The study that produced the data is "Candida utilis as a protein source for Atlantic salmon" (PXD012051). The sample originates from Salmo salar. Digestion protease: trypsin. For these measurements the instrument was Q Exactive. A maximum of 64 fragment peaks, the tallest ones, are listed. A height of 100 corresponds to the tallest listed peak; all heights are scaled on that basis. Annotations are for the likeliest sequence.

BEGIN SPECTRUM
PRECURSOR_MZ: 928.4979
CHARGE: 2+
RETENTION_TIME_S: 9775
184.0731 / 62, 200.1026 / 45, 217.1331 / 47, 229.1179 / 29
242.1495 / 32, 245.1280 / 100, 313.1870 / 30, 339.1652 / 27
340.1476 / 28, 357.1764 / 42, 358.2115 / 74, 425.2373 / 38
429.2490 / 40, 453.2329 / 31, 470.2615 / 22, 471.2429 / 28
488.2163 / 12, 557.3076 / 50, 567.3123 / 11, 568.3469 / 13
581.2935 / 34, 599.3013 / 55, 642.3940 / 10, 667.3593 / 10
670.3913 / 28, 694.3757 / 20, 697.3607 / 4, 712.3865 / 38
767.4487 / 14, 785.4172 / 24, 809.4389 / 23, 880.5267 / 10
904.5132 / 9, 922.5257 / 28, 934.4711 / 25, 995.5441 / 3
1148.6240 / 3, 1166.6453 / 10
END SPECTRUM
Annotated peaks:
358.2115: IPF internal
599.3013: b5
557.3076: PFIAQ internal
357.1764: b3
429.2490: PFIA internal
712.3865: b6
581.2935: b5-H2O
242.1495: b2
453.2329: b4-NH3
313.1870: IAQ internal
340.1476: b3-NH3
471.2429: IDIE internal
670.3913: PFIAQL internal
922.5257: b8
339.1652: b3-H2O
934.4711: y8
809.4389: b7
470.2615: b4
694.3757: b6-H2O
568.3469: PIPFI internal
488.2163: y4-H2O
1166.6453: b10
904.5132: b8-H2O
1148.6240: b10-H2O
Top hit: QIDIEIPIPFIAQLDM
Chance of being right: 0.99
PTMs: none; Precursor mass error: +0.6 ppm; Share of listed intensity explained: 63%; Cleavages seen: 8 of 15; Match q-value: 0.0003; From protein: Apolipoprotein B-100 (LOC106571178, A0A1S3M854); Organism: Salmo salar; Order not fixed by the main ion series: Q1-I2, P9-F10, I11-M16